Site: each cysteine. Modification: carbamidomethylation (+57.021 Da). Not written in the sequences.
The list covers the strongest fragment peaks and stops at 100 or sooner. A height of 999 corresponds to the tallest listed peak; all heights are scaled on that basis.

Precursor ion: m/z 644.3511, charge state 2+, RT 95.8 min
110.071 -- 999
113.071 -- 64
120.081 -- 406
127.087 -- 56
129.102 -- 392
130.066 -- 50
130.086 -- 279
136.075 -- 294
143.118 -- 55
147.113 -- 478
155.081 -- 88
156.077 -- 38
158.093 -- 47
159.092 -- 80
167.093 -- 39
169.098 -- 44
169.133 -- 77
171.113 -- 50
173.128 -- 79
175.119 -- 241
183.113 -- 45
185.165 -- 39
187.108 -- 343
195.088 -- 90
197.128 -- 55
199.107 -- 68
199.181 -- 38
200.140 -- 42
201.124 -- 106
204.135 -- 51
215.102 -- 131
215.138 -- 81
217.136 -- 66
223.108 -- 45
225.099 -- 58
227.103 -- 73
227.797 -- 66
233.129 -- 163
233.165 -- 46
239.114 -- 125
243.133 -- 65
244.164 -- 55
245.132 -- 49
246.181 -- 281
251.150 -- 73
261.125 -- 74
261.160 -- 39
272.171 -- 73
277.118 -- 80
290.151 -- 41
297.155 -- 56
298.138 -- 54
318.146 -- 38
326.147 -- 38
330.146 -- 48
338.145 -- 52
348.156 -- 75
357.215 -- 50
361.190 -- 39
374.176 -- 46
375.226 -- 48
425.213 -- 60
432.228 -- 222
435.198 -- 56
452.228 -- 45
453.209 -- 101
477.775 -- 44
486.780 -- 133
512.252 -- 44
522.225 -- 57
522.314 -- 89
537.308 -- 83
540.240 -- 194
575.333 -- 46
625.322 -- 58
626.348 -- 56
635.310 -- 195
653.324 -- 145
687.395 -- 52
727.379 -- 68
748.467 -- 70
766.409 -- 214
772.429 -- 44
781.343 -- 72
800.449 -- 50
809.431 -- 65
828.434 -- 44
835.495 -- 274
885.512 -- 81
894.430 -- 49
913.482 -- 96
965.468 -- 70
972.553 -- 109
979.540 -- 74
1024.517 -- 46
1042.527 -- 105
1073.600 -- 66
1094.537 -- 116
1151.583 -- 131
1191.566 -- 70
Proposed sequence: DVTHSIIFEVK
Certainty: high, 99%
PTMs: none
Formula: C59H94N14O18
Theoretical neutral mass: 1286.6871 Da
Mass error: +0.5 ppm
Cleavages seen: 9 of 10
Neutral mass: 1286.688 Da
Fragment matches:
110.071  imm. H
120.081  imm. F
129.102  y(1)-18
130.086  y(1)-17
147.113  y(1)
173.128  int VT-28
183.113  int VT-18
187.108  a(2)
201.124  int VT
215.102  b(2)
225.099  int HS
233.165  int IF-28
239.114  int TH
246.181  y(2)
261.160  int IF
277.118  int FE
298.138  b(3)-18
326.147  int THS
357.215  y(3)-18
375.226  y(3)
425.213  a(4)
435.198  b(4)-18
453.209  b(4)
477.775  y(8)-18^2+
486.780  y(8)^2+
522.225  b(5)-18
537.308  y(9)^2+
540.240  b(5)
635.310  b(6)-18
653.324  b(6)
748.467  y(6)
766.409  b(7)
835.495  y(7)
913.482  b(8)
972.553  y(8)
1024.517  b(9)-18
1042.527  b(9)
1073.600  y(9)

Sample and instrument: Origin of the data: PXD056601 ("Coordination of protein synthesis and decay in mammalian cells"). Organism of origin: Mus musculus. FASP digestion (TCEP reduction, iodoacetamide alkylation, trypsin/LysC), C18 StageTip desalting; nanoLC on 50 cm C18 column, 150 min gradient, Orbitrap Exploris 480, data-dependent HCD acquisition, label-free quantification. Protein digestion was performed with trypsin. Fragmentation: HCD; instrument: Orbitrap Exploris 480.